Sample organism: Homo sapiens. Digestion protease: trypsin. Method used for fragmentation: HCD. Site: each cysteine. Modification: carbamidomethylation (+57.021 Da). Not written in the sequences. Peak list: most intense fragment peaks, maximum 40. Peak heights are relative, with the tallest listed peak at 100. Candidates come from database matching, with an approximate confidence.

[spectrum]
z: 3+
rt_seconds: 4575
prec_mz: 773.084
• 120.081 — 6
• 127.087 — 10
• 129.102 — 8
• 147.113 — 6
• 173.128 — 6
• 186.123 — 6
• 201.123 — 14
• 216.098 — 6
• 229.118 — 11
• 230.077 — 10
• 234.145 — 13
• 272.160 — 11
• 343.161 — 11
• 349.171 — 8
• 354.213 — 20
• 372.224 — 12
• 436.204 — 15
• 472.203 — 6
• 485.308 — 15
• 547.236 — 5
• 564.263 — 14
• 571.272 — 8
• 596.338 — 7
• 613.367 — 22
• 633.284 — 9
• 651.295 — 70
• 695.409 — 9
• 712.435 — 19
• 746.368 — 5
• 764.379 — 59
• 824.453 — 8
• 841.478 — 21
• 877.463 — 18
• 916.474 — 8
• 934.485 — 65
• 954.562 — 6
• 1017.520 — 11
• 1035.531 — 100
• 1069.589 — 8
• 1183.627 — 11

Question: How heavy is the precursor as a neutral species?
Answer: Neutral mass = 3 × (m/z − 1.00728) = 2316.230 Da.

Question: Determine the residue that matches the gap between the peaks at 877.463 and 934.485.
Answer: The residue matching the gap of 57.022 is glycine (G), residue mass 57.021.

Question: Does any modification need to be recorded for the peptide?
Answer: Yes. On the peptide: carbamylation on the N-terminus.

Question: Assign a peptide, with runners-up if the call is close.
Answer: [+43.0058]-VTKLQVELDNVTGLLSQSDSK (98%)

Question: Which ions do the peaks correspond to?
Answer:
* 129.102 = y1-H2O+
* 147.113 = y1+
* 173.128 = internal-VT-CO
* 201.123 = internal-VT
* 216.098 = internal-SQ
* 229.118 = internal-VE
* 230.077 = internal-DN
* 234.145 = y2+
* 272.160 = internal-TGL
* 343.161 = internal-LDN
* 349.171 = y3+
* 354.213 = b3-H2O+
* 372.224 = b3+
* 436.204 = y4+
* 472.203 = internal-ELDN
* 485.308 = b4+
* 547.236 = y5-NH3+
* 564.263 = y5+
* 596.338 = b5-NH3+
* 613.367 = b5+
* 633.284 = y6-H2O+
* 651.295 = y6+
* 695.409 = b6-NH3+
* 712.435 = b6+
* 746.368 = y7-H2O+
* 764.379 = y7+
* 824.453 = b7-NH3+
* 841.478 = b7+
* 877.463 = y8+
* 916.474 = y9-H2O+
* 934.485 = y9+
* 954.562 = b8+
* 1017.520 = y10-H2O+
* 1035.531 = y10+
* 1069.589 = b9+
* 1183.627 = b10+

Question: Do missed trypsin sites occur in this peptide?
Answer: Yes: after K3 (1 in all).